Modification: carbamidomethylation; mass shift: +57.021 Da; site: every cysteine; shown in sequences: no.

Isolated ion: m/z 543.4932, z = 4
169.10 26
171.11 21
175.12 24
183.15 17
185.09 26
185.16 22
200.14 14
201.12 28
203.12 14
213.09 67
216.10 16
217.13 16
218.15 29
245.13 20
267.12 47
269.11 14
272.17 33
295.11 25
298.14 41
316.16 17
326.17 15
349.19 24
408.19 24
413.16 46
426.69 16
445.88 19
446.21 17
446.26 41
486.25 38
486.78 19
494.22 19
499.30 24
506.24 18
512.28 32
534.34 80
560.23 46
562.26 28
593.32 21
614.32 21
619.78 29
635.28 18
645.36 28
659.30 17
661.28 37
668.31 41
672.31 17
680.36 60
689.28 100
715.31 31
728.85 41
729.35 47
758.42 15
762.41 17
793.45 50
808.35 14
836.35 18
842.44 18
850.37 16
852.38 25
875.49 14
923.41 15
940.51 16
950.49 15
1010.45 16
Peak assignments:
m/z 689.28: b6
m/z 560.23: b5
m/z 413.16: int. PAED
m/z 668.31: y12++
m/z 298.14: int. PAE
m/z 486.25: y4
m/z 661.28: a6
m/z 715.31: y6
m/z 218.15: y2
m/z 619.78: y11++
m/z 562.26: y10++
m/z 201.12: y2-NH3
m/z 852.38: y7
m/z 349.19: y3
m/z 245.13: b2
m/z 445.88: y12+++
m/z 836.35: b7
m/z 316.16: b3
m/z 659.30: y12-H2O++
m/z 217.13: a2
m/z 426.69: y7++
m/z 1010.45: y9
m/z 326.17: int. PDL
m/z 923.41: y8
m/z 808.35: a7
m/z 200.14: y2-H2O
Ranked matches:
1. FPAEDEFPDLSAHNN[+0.9840]HMAK (65%)
2. FPAEDEFPDLSAHN[+0.9840]NHMAK (30%)
Too few site-determining ions to place the modification firmly.
Species: Macaca mulatta
Precursor neutral mass: 2169.944 Da

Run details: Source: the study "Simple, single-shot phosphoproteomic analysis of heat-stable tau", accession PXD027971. The study's record names Macaca mulatta and Rattus norvegicus. The sample: material: dorsolateral prefrontal cortex; time: 19.5 years of age; age group: aged, low tau phosphorylation; extract: heat-stable fraction, total lysate (unenriched). Digest: trypsin. Instrument used: Q Exactive.